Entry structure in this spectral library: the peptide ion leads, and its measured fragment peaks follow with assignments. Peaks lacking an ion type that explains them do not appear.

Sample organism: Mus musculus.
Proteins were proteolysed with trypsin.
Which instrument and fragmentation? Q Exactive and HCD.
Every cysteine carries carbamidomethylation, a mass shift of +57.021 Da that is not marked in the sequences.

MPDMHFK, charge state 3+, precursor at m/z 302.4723
70.07: 100% = imm. P, 84.08: 25% = imm. K-NH3, 104.05: 79% = imm. M, 110.07: 30% = imm. H, 120.08: 19% = imm. F,
129.10: 14% = y1-H2O, 130.09: 11% = y1-NH3, 147.11: 14% = y1, 185.09: 7% = PD-CO internal, 213.09: 11% = PD internal,
241.11: 1% = MH-CO internal, 257.14: 3% = HF-CO internal, 258.79: 3% = y6+++, 269.11: 7% = MH internal, 276.17: 1% = y2-H2O,
285.13: 7% = HF internal, 294.18: 11% = y2, 344.13: 2% = b3, 384.13: 14% = DMH internal, 387.68: 10% = y6++,
416.18: 4% = MHF internal, 431.24: 7% = y3, 481.19: 5% = PDMH internal, 531.20: 3% = DMHF internal, 562.28: 6% = y4,
677.31: 13% = y5
Estimated probability: 99%

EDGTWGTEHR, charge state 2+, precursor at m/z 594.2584
84.05: 6% = imm. E-H2O, 110.07: 22% = imm. H, 159.09: 40% = imm. W, 175.12: 26% = y1, 227.07: 14% = b2-H2O,
245.08: 6% = b2, 284.09: 4% = b3-H2O, 312.18: 32% = y2, 384.68: 6% = y6-NH3++, 385.13: 16% = b4-H2O,
393.19: 6% = y6++, 542.27: 14% = y4, 581.28: 6% = y5-H2O, 585.26: 18% = prec-H2O++, 599.29: 100% = y5,
768.35: 4% = y6-NH3, 785.37: 46% = y6, 943.45: 14% = y8
Estimated probability: 99%

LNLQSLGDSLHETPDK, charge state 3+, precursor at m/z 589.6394
129.10: 36% = y1-H2O, 130.09: 21% = y1-NH3, 147.11: 20% = y1, 200.14: 23% = a2, 211.11: 27% = b2-NH3,
228.13: 100% = b2, 329.18: 7% = LQS internal, 341.22: 23% = b3, 359.19: 39% = y3, 460.24: 20% = y4,
549.76: 12% = y10++, 606.30: 33% = y11++, 649.81: 31% = y12++, 705.34: 47% = y13-NH3++, 726.35: 28% = y6,
1041.48: 8% = y9, 1098.51: 50% = y10, 1211.58: 7% = y11, 1298.62: 40% = y12
Estimated probability: 99%